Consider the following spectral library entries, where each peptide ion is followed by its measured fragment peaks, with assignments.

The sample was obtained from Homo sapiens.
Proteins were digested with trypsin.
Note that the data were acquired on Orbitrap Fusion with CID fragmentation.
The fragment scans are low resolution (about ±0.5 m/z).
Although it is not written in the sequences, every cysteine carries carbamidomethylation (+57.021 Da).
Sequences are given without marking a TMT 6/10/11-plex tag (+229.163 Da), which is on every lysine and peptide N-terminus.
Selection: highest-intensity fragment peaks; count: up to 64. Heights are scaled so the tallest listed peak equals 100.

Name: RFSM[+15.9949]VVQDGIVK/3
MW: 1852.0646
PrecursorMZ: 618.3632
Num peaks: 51
230.37 1
376.33 8 y1
377.48 1 y1 isotope
384.59 1
420.08 2
434.01 2
435.99 1
451.54 2
469.53 2
475.36 13 y2
476.39 3 y2 isotope
483.55 5 b6++
515.61 4
545.56 1
547.75 8 b7++
568.98 1
573.29 17
586.33 2
587.42 1
588.42 3 y3
591.44 10
595.93 1
597.35 100
601.61 5
603.37 1
604.23 1
605.09 18 b8++
606.51 1
607.27 2
609.59 2
612.67 2
633.62 7 b9++
643.79 1
645.40 13 y4
646.41 5 y4 isotope
658.19 6
676.12 4
690.22 12 b10++
707.66 2
739.71 4
760.36 4 y5
761.39 2 y5 isotope
816.03 1
817.02 1
818.11 1
848.05 2
849.02 4
850.25 3
871.25 1
888.32 2
889.24 1
Estimated confidence: firm, 99%